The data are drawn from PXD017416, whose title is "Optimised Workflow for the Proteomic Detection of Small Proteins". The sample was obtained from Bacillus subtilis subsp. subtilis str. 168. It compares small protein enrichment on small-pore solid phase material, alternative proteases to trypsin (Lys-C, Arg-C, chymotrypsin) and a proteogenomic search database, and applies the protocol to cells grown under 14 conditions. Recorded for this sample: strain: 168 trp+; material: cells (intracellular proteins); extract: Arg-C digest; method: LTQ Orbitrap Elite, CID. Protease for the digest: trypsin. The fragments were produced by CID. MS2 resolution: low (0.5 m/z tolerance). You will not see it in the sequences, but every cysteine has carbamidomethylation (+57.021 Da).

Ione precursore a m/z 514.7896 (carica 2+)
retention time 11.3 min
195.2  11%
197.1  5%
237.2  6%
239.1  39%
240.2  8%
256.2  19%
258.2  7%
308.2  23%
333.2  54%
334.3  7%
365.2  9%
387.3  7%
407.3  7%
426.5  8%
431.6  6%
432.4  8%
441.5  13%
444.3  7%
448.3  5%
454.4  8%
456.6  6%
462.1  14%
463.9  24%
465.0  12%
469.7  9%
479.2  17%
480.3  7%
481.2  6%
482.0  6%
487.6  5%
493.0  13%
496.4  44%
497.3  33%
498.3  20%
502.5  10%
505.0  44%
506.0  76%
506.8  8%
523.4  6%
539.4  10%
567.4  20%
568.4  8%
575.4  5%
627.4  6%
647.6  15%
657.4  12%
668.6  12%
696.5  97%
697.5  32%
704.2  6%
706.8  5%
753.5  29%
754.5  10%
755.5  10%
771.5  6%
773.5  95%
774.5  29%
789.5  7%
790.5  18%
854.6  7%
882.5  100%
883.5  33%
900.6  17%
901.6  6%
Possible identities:
1) VRPTIEGEK (0.99)
PTMs: none
Precursor neutral mass: 1027.565 Da
Specificity: one end was not made by the enzyme
Annotated peaks: b2-NH3 (239.1) | b2 (256.2) | y2-H2O (258.2) | y3 (333.2) | y7^2+ (387.3) | y4-H2O (444.3) | b4 (454.4) | y4 (462.1) | p-H2O^2+ (506.0) | a5 (539.4) | b5 (567.4) | b5 isotope (568.4) | y5 (575.4) | b6 (696.5) | b6 isotope (697.5) | b7 (753.5) | b7 isotope (754.5) | y7 (773.5) | y7 isotope (774.5) | b8 (882.5) | b8 isotope (883.5)